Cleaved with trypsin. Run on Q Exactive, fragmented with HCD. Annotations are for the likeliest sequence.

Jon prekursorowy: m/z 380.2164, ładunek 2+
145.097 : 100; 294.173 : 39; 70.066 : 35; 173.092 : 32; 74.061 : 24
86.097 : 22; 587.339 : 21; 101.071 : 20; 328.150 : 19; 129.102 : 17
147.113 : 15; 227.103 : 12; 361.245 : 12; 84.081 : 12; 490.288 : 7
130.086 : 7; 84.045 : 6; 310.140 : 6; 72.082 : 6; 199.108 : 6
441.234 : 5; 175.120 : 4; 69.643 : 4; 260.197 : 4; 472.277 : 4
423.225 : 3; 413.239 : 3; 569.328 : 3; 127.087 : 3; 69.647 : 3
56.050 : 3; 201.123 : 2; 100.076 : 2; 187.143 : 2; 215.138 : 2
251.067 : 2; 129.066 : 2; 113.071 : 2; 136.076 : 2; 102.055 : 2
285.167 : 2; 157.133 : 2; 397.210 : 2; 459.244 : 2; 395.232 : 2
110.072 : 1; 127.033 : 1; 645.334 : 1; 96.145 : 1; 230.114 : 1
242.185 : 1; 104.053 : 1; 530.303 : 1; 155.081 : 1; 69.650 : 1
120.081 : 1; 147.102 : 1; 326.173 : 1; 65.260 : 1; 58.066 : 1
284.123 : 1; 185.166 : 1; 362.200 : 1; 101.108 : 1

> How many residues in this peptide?
7 residues in total.

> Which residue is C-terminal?
That is lysine (K).

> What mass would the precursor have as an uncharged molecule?
Applying (m/z − 1.00728) × 2 yields 758.418 Da.

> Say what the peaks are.
147.113: y1 +K
260.197: y2 +L
361.245: y3 +T
490.288: y4 +E
587.339: y5 +P
294.173: y5²⁺
173.092: b2 +TA
129.102: y1-H2O
130.086: y1-NH3
242.185: y2-H2O
472.277: y4-H2O
569.328: y5-H2O
285.167: y5-H2O²⁺
155.081: b2-H2O
74.061: a1
145.097: a2
187.143: internal TL-CO
199.108: internal PE-CO
215.138: internal TL
227.103: internal PE
310.140: internal PET-H2O
328.150: internal PET
441.234: internal PETL
70.066: immonium P
84.045: immonium E-H2O
84.081: immonium K-NH3
86.097: immonium L/I
101.108: immonium K
102.055: immonium E

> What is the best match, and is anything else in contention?
- TAPETLK (99%)

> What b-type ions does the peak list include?
b2.

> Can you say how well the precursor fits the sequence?
With a calculated m/z of 380.2160, the error comes to +1.1 ppm.

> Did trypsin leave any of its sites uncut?
None were missed.